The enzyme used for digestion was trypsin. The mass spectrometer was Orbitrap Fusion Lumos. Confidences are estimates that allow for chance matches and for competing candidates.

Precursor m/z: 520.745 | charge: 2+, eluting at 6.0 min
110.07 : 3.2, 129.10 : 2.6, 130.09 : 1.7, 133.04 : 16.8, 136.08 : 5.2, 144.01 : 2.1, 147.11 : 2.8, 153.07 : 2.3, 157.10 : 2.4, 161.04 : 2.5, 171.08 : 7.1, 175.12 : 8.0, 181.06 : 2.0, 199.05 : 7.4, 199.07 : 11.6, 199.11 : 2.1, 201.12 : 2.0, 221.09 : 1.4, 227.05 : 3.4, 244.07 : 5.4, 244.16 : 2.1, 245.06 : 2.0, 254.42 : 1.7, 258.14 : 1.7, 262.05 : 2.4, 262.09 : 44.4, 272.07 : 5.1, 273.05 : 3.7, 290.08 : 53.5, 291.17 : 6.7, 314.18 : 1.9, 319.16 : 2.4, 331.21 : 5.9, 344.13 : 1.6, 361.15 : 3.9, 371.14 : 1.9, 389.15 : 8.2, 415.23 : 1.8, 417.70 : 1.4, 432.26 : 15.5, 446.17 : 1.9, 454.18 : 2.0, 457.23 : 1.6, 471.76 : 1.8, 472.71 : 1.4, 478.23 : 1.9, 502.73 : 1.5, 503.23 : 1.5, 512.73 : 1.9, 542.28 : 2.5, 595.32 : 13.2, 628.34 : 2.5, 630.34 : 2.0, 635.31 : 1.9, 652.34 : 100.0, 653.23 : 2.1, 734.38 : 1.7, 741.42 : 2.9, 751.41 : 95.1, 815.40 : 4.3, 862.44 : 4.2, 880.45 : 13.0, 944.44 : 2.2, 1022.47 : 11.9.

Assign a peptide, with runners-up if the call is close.
1. C(+57.02)EVGYTGVR	0.99

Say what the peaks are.
int(VG-CO) (129.10), a1+ (133.04), imm(Y) (136.08), int(VG) (157.10), y1+ (175.12), int(GY) (221.09), int(TGV) (258.14), a2+ (262.09), b2-H2O+ (272.07), b2+ (290.08), y3-NH3+ (314.18), y3+ (331.21), a3+ (361.15), b3-H2O+ (371.14), b3+ (389.15), y4-NH3+ (415.23), y4+ (432.26), b4+ (446.17), y5+ (595.32), y6-NH3+ (635.31), y6+ (652.34), y7-NH3+ (734.38), y7+ (751.41), y8-H2O+ (862.44), y8+ (880.45)

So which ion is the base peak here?
You are looking at y6+ at m/z 652.34, which corresponds to the last 6 residues (GYTGVR), charge 1+.